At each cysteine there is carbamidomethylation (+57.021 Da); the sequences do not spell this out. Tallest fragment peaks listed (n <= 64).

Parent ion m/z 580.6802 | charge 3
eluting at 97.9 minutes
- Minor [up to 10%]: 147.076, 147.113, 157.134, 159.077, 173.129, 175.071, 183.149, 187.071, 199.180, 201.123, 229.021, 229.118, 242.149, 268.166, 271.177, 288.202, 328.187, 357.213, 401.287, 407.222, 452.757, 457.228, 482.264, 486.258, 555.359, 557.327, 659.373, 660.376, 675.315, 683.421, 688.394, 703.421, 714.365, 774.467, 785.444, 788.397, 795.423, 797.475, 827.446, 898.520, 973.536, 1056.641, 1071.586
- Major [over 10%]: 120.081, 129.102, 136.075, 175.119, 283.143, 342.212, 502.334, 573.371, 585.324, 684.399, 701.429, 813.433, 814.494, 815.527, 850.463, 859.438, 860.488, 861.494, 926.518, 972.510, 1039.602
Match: KEVEVVEIIQATIIR (very high)
Formula: C78H138N20O24; Precursor error: -0.3 ppm; Backbone bonds with an ion: 12 of 14; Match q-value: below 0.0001; Source protein: Major vault protein (MVP, Q14764); Observed mass: 1739.019 Da; Residues the ladder does not order: K1-V3
Fragment matches: y1 175.119 | int(EV-CO) 201.123 | int(EV) 229.118 | int(IQ) 242.149 | y2-NH3 271.177 | y2 288.202 | int(VEV) 328.187 | y6-H2O^2 342.212 | b3 357.213 | y3 401.287 | b7^2 407.222 | int(EVEV) 457.228 | b4 486.258 | y4 502.334 | y5-H2O 555.359 | a5 557.327 | y5 573.371 | b5 585.324 | y6-H2O 683.421 | b6 684.399 | y6 701.429 | a7 785.444 | b7-H2O 795.423 | b7 813.433 | a8 898.520 | b8 926.518 | b9 1039.602 | y9 1056.641

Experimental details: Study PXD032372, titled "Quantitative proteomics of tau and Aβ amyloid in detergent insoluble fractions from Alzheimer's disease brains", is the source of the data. The analysed material came from Homo sapiens. Sample conditions: material: frontal cortex; clinical group: Alzheimer's disease. enzyme=trypsin. The instrument in this experiment was Orbitrap Eclipse; ions were fragmented by HCD.